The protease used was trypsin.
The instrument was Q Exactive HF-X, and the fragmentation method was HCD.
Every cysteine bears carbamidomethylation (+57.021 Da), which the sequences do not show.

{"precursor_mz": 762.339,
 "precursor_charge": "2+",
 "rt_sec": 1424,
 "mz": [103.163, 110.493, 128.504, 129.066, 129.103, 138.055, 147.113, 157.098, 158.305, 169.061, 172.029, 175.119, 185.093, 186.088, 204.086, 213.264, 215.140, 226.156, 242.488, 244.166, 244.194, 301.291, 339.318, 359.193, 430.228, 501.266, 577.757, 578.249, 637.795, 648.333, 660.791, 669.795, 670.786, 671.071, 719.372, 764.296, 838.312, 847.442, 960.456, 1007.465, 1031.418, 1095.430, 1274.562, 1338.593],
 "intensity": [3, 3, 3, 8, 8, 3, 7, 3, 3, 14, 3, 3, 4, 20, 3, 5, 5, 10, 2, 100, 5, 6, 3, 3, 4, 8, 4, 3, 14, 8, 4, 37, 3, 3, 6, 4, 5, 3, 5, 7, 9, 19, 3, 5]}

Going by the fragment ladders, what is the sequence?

The precursor at m/z 762.339, charge 2+, has a neutral mass of 1522.663 Da.

The y series goes from the C-terminus, and its starting value is water plus a proton (19.018):
y1 147.113: +128.095 = K
y2 244.166: +97.053 = P
y3 359.193: +115.027 = D
y4 430.228: +71.035 = A
y5 501.266: +71.038 = A
y6 648.333: +147.067 = F
y7 719.372: +71.039 = A
y8 847.442: +128.070 = Q
y9 1007.465: +160.023 = C(+57.02)
y? 1338.593: +331.128 = a gap of unknown composition
Last y ion to MH+: 185.08 = a gap that may be A + N, or G + Q (this step gives no order)

What the steps support is <gap 185.08><gap 331.128>CQAFAADPK; they leave the rest open.

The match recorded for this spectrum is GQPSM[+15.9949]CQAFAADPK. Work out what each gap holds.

Gap 185.08 -> GQ (185.080)
Gap 331.128 -> PSM[+15.9949] (331.120)
Its calculated mass is 1522.654 Da, and the precursor gives 1522.663.

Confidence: 0.95
Marked peaks: 129.103 = y1-18, 147.113 = y1, 157.098 = internal-PS-28, 169.061 = b2-17, 185.093 = internal-PS, 186.088 = b2, 226.156 = y2-18, 244.166 = y2, 359.193 = y3, 430.228 = y4, 501.266 = y5, 577.757 = y10^2, 637.795 = y12-64^2, 648.333 = y6, 660.791 = y12-18^2, 669.795 = y12^2, 719.372 = y7, 847.442 = y8, 1007.465 = y9, 1338.593 = y12